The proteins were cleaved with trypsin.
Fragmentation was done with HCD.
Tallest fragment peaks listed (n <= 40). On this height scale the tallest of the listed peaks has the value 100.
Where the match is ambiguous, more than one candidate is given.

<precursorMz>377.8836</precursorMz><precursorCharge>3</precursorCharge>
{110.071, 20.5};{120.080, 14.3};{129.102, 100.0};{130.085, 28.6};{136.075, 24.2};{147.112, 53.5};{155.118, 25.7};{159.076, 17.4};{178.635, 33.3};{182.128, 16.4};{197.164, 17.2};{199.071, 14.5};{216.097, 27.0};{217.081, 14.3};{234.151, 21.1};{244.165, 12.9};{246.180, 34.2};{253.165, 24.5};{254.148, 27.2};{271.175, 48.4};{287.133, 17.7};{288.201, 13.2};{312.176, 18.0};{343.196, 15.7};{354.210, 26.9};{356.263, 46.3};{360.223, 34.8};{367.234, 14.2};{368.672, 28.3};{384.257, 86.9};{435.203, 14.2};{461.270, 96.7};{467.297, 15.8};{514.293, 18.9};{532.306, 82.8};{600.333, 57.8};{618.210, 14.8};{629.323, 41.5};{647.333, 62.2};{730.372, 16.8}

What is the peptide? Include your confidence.
KAAITDATNVK
Confidence: 99%

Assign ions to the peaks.
147.11  y1
246.18  y2
360.22  y3
461.27  y4
532.31  y5
647.33  y6
271.18  b3
384.26  b4
600.33  b6
129.10  y1-18
130.09  y1-17
343.20  y3-17
514.29  y5-18
629.32  y6-18
730.37  y7-18
182.13  b2-18
253.17  b3-18
254.15  b3-17
367.23  b4-17
467.30  b5-18
234.15  b5-18^2
356.26  a4
199.07  int(TD-18)
216.10  int(TN)
217.08  int(TD)
287.13  int(ATN)

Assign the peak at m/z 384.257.
m/z: 384.257 | Ion: b4 | Description: the first 4 residues (KAAI), charge 1+